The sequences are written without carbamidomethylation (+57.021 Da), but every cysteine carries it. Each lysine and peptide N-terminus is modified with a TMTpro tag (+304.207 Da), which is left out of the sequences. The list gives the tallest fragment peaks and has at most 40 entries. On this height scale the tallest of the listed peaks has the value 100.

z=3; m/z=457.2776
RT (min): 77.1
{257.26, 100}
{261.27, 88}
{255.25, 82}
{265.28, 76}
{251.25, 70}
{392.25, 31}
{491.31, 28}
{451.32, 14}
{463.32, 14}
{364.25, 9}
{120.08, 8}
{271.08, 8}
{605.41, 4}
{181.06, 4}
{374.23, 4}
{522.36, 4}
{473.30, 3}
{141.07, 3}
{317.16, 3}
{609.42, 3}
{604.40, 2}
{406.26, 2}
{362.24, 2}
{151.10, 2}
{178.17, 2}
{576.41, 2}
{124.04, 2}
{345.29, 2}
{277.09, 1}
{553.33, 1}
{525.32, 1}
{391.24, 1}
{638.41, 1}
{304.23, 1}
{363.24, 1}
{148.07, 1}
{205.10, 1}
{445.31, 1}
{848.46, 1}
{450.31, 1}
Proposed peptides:
1. SVIEDAK	0.98
Mods: only the fixed ones | Calculated monoisotopic mass: 1368.8110 Da | Share of listed intensity explained: 18% | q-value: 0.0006 | Neutral mass: 1368.811 Da | Stretches of unproven order: E4-D5
Matched peaks:
- 364.25: a1
- 392.25: b1
- 451.32: y1
- 463.32: a2
- 473.30: b2-H2O
- 491.31: b2
- 522.36: y2
- 576.41: a3
- 604.40: b3
- 848.46: b5

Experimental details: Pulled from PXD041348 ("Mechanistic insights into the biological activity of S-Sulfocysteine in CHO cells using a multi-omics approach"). Sampled organism(s): Cricetulus griseus. Sample details: run type: fraction series; strain: CHO-K1 GS; material: cells; extract: tryptic peptides, high pH reversed-phase fraction; fraction: fraction 2. Digestion protease: trypsin. Note that the instrument was timsTOF Pro.